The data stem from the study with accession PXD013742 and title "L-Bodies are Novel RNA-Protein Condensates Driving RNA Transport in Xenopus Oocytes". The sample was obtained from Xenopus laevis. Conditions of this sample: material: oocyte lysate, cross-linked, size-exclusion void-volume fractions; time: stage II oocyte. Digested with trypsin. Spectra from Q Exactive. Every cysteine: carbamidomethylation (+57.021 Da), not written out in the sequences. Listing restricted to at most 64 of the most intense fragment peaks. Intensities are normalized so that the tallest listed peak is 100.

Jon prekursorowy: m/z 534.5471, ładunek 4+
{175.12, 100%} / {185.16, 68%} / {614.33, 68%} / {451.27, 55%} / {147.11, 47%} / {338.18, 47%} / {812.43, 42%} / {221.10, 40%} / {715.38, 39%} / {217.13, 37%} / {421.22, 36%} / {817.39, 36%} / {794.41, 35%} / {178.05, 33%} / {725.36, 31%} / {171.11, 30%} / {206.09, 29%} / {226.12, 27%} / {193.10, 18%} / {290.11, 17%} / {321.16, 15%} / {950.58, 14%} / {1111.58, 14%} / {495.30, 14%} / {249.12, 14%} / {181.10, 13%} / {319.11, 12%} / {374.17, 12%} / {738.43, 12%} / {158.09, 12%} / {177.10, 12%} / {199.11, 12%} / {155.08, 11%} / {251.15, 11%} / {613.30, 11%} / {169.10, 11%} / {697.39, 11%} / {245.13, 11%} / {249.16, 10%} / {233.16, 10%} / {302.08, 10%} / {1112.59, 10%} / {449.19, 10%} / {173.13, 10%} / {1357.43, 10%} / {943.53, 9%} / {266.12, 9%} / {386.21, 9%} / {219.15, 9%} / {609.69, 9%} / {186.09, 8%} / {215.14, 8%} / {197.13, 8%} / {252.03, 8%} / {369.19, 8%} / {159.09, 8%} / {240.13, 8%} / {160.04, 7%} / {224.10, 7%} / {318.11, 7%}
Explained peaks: 158.09 [y(1)-NH3], 175.12 [y(1)], 185.16 [a(2)], 226.12 [internal-PGA], 321.16 [y(2)-NH3], 338.18 [y(2)], 374.17 [internal-PFE], 451.27 [y(3)], 614.33 [y(4)], 715.38 [y(5)], 794.41 [y(6)-H2O], 812.43 [y(6)], 950.58 [b(9)]
Sequence: VIKDIRPGAPFEPTYIYR (high, 90%)
Chemical formula: C101H155N25O26 | Calculated mass: 2134.1575 Da | Precursor mass error: +0.8 ppm | Bonds covered: 7 of 17 | Observed mass: 2134.159 Da | Residues the ladder does not order: V1-A9, P10-E12